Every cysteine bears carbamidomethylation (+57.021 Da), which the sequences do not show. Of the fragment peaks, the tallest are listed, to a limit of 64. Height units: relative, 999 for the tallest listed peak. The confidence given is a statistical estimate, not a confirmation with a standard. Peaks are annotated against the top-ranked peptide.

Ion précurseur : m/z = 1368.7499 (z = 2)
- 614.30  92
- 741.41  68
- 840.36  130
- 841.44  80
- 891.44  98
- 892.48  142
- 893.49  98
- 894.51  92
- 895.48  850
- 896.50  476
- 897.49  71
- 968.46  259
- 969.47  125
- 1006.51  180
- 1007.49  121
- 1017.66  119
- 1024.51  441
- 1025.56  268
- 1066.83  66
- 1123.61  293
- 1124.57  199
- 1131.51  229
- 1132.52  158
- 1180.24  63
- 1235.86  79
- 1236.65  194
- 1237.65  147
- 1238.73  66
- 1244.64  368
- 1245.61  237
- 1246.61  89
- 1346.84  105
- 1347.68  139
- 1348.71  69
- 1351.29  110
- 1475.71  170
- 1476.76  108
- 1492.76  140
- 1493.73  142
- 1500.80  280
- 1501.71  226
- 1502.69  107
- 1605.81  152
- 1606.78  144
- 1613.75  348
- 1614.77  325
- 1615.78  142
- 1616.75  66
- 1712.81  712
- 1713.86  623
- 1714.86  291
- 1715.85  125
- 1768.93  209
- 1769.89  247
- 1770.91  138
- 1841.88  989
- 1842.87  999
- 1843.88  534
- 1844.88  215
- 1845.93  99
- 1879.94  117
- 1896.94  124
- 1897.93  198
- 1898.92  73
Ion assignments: 614.30 [y5]; 895.48 [y8]; 1024.51 [y9]; 1123.61 [y10]; 1236.65 [y11]; 1492.76 [y13]; 1605.81 [y14]; 1768.93 [y15]; 1896.94 [y16]; 1017.66 [y17 2+]; 1180.24 [y20 2+]; 840.36 [b7]; 968.46 [b8]; 1131.51 [b9]; 1244.64 [b10]; 1500.80 [b12]; 1613.75 [b13]; 1712.81 [b14]; 1841.88 [b15]; 1006.51 [y9-H2O]; 1347.68 [y12-NH3]; 1475.71 [y13-NH3]; 1879.94 [y16-NH3]; 1235.86 [y21-H2O 2+]; 841.44 [b7 M+1]; 896.50 [y8 M+1]; 969.47 [b8 M+1]; 1025.56 [y9 M+1]; 1124.57 [y10 M+1]; 1132.52 [b9 M+1]; 1237.65 [y11 M+1]; 1245.61 [b10 M+1]; 1348.71 [y12-NH3 M+1]; 1476.76 [y13-NH3 M+1]; 1493.73 [y13 M+1]; 1501.71 [b12 M+1]; 1606.78 [y14 M+1]; 1614.77 [b13 M+1]; 1713.86 [b14 M+1]; 1769.89 [y15 M+1]; 1842.87 [b15 M+1]
Candidates, best first:
1. TFEIIVHQYIQQLVEPALSMLQK[+8.0142] | near certain
Chemical formula: C120[13C]6H202N28[15N]2O35S
Mass error: +1.5 ppm
Backbone bonds with an ion: 11 of 22
From protein: Interferon-induced GTP-binding protein Mx2 (MX2, P20592)
Protein positions: 500-522
Organism: Homo sapiens
Residues whose order the peaks leave open: T1-E3, I4-V6, P16-L18, S19-K23

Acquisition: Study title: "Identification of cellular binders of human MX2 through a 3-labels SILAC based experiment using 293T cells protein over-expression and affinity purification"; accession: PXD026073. The sample originates from Homo sapiens. The study searches for cellular proteins that bind the interferon-induced antiviral protein MX2 in human 293T cells. Tagged MX2, MX1, the MX2 R11-13A mutant, GFP or GFP fused to the MX2 amino-terminal domain, or empty vector were over-expressed in cells labelled by 3-plex SILAC, affinity purified, pooled and compared by binding protein ratios. Sample details: strain: 293T; material: cell lysate; extract: streptavidin affinity purification. Digested with trypsin. Measurements were performed with LTQ Orbitrap Velos as the instrument. The fragment scans are low resolution (about ±0.5 m/z).